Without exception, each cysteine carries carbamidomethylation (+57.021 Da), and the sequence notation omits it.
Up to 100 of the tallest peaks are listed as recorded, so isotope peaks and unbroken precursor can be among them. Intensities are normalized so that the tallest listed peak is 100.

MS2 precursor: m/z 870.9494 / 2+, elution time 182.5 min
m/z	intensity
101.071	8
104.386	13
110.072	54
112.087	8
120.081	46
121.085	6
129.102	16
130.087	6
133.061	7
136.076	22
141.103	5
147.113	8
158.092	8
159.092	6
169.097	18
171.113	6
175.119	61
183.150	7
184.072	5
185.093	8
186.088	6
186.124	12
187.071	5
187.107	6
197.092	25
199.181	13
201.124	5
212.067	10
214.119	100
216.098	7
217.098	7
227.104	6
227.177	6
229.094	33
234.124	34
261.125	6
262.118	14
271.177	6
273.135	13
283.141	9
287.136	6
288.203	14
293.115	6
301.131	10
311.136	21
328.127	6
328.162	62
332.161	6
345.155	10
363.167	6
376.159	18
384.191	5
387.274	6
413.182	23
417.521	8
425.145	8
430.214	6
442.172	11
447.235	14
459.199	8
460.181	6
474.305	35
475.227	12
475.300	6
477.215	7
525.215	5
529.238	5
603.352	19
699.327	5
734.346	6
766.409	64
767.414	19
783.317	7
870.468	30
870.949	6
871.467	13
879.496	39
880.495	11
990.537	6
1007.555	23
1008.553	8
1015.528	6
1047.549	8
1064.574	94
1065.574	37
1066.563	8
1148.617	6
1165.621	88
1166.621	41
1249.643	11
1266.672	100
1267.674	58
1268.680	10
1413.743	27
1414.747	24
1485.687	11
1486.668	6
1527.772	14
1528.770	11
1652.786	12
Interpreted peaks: 175.119 y_1 +R; 288.203 y_2 +L; 387.274 y_3 +V; 474.305 y_4 +S; 603.352 y_5 +E; 766.409 y_6 +Y; 879.496 y_7 +I; 1007.555 y_8 +Q; 1064.574 y_9 +G; 1165.621 y_10 +T; 1266.672 y_11 +T; 1413.743 y_12 +F; 1527.772 y_13 +N; 214.119 b_2 +VN; 328.162 b_3 +N; 475.227 b_4 +F; 734.346 b_7 +TTG; 158.092 y_1-NH3; 271.177 y_2-NH3; 990.537 y_8-NH3; 1047.549 y_9-NH3; 1249.643 y_11-NH3; 197.092 b_2-NH3; 311.136 b_3-NH3; 186.124 a_2; 447.235 a_4; 870.949 prec++; 169.097 internal SV-H2O; 186.088 internal GQ; 187.107 internal SV; 229.094 internal NN; 234.124 internal NF-CO; 262.118 internal NF; 287.136 internal TGQ; 293.115 internal YE; 345.155 internal NFT-H2O; 363.167 internal NFT; 376.159 internal NNF; 101.071 Q immonium; 112.087 R-NH3 immonium; 120.081 F immonium; 136.076 Y immonium; 121.085 F immonium M+1; 767.414 y_6 M+1; 880.495 y_7 M+1; 1008.553 y_8 M+1; 1065.574 y_9 M+1; 1166.621 y_10 M+1; 1267.674 y_11 M+1; 1268.680 y_11 M+2; 1414.747 y_12 M+1; 1528.770 y_13 M+1
Best match: VNNFTTGQIYESVLR (0.99)
Modified residues: none | Theoretical neutral mass: 1739.8842 Da | Share of listed intensity explained: 75% | Bonds covered: 13 of 14 | From protein: CTP synthase (pyrG, Q7WD72) | Position in protein: 86-100 | Order not fixed by the main ion series: V1-N2

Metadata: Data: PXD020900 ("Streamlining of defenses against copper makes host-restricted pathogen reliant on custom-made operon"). The sample was obtained from Bordetella bronchiseptica. Conditions of this sample: material: cells; medium: Stainer-Scholte medium. The proteins underwent trypsin digestion. The experiment used Q Exactive as its mass spectrometer.